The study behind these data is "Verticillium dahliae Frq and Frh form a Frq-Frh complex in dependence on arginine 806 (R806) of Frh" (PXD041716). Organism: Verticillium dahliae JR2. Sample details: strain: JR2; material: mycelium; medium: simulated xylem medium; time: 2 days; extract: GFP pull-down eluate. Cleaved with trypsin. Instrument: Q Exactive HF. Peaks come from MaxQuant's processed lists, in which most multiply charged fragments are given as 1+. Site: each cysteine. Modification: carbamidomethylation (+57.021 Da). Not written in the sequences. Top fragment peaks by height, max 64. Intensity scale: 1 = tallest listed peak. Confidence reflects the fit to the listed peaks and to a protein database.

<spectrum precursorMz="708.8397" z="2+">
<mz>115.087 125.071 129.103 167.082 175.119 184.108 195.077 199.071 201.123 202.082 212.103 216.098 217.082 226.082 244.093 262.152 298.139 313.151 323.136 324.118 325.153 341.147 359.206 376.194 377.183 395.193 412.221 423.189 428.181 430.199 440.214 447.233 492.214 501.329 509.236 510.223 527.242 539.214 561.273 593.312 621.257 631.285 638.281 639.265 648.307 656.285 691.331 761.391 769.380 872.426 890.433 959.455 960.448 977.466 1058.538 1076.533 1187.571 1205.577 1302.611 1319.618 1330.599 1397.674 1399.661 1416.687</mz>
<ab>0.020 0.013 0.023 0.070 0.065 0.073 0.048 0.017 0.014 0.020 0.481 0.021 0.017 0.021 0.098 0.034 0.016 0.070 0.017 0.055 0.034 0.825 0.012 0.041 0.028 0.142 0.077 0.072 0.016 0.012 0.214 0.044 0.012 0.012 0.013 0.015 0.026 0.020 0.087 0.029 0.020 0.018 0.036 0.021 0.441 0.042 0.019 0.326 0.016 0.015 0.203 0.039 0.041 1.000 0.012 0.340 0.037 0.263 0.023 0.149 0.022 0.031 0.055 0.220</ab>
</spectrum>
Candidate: PNEVSEISNANSR (0.99)
PTMs: none; Molecular formula: C56H93N19O24; Theoretical neutral mass: 1415.6641 Da; Error: +0.5 ppm; Explained intensity: 86%; Bond coverage: 12 of 12; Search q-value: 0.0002; From protein: Ribosomal protein L19 (BJF96_g989, A0A2J8CFP4); Species: Verticillium dahliae; Observed mass: 1415.665 Da; Specificity: one end was not made by the enzyme
Fragment assignments: y9 (977.466) | b3 (341.147) | b2 (212.103) | y6 (648.307) | y10 (1076.533) | y7 (761.391) | y11 (1205.577) | b4 (440.214) | y8 (890.433) | y12 (1319.618) | int(NE) (244.093) | y5 (561.273) | a4 (412.221) | a2 (184.108) | b4-NH3 (423.189) | a3 (313.151) | y1 (175.119) | b3-NH3 (324.118) | b2-NH3 (195.077) | y4 (447.233) | b6 (656.285) | y3 (376.194) | y9-H2O (959.455) | y11-H2O (1187.571) | b6-H2O (638.281) | y2 (262.152) | b5 (527.242) | int(NE-H2O) (226.082) | int(NE-CO) (216.098) | b6-NH3 (639.265) | int(SN) (202.082) | y6-NH3 (631.285) | int(SE) (217.082) | b3-H2O (323.136) | int(SE-H2O) (199.071) | b7 (769.380) | y8-H2O (872.426) | b5-NH3 (510.223) | int(IS) (201.123) | b5-H2O (509.236)